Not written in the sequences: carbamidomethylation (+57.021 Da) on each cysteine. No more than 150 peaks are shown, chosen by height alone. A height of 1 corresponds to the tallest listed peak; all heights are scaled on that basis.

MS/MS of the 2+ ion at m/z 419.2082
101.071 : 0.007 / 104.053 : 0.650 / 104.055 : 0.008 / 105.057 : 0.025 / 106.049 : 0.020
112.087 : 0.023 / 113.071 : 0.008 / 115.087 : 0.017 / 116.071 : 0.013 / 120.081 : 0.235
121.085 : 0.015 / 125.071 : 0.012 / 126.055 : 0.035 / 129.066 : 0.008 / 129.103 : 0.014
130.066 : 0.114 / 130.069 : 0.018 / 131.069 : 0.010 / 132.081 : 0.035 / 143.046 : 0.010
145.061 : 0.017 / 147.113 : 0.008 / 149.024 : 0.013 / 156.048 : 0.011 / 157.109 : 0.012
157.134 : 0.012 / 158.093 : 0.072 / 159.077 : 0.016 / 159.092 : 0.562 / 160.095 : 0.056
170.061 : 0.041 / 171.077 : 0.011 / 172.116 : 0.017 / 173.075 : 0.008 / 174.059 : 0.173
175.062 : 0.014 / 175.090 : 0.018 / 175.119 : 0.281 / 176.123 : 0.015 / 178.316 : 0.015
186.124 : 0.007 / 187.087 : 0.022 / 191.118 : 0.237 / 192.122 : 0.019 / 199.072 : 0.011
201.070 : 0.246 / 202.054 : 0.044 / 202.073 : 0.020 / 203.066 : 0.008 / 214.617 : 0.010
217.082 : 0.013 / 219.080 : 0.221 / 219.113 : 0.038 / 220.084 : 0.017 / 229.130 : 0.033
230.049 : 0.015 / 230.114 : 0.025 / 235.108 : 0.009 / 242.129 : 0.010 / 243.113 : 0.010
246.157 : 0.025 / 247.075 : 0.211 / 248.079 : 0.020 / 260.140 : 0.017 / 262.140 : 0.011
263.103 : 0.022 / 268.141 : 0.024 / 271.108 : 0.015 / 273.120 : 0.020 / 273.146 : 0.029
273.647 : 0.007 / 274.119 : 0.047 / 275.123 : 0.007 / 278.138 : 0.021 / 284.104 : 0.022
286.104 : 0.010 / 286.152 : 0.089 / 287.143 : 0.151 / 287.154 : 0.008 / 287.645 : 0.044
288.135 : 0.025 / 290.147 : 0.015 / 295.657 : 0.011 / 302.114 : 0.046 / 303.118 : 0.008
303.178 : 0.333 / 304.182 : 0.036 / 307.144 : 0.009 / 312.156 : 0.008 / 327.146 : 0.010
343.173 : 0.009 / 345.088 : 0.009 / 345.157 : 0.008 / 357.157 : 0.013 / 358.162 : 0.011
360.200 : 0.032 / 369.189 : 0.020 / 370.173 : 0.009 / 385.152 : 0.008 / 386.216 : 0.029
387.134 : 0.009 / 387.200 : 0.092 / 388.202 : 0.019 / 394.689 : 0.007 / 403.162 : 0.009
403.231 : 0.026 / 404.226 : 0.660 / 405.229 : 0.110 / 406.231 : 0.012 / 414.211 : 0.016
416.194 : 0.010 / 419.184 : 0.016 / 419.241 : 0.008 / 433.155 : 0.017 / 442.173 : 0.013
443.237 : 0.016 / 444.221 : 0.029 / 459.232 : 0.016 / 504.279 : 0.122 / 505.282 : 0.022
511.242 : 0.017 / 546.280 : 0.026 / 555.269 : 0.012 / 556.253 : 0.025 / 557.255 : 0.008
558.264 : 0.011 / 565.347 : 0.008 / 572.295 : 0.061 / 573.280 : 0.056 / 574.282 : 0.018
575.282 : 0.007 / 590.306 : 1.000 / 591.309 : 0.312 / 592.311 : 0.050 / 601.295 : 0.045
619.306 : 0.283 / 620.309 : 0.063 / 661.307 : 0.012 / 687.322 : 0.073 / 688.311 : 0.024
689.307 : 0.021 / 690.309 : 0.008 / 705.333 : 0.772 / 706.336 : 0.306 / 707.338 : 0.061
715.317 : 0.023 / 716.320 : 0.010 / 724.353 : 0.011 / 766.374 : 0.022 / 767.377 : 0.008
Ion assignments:
112.087 → imm(R-17)
120.081 → imm(F)
121.085 → imm(F) isotope
157.109 → y1-18
158.093 → y1-17
175.119 → y1
176.123 → y1 isotope
191.118 → a2
192.122 → a2 isotope
219.113 → b2
273.120 → y2-17
290.147 → y2
403.231 → y3
504.279 → y4
505.282 → y4 isotope
601.295 → y5-18
619.306 → y5
620.309 → y5 isotope
766.374 → y6
767.377 → y6 isotope
ID: AFDTLDR
Chance of being right: 0.95
Formula: C36H56N10O13; Precursor mass error: -1.2 ppm; Explained intensity: 16%; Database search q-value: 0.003; Source protein: Vasorin (VASN, Q6EMK4); Protein positions: 143-149; Neutral mass: 836.402 Da; Specificity: one end was not made by the enzyme

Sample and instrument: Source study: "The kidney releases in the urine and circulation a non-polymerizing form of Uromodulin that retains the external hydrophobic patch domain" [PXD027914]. The sample was taken from Homo sapiens. Immunoprecipitation with anti-THP+EHP antibody; urea denaturation, TCEP reduction, chloroacetamide alkylation, PNGase F deglycosylation, trypsin/LysC or chymotrypsin digestion, C18 cleanup; Orbitrap Fusion Lumos (CID or EThcD) or Exploris 480 with FAIMS. Conditions of this sample: method: Orbitrap Fusion Lumos, trypsin digest, EThcD. Proteins were proteolysed with trypsin. Fragmentation used: HCD.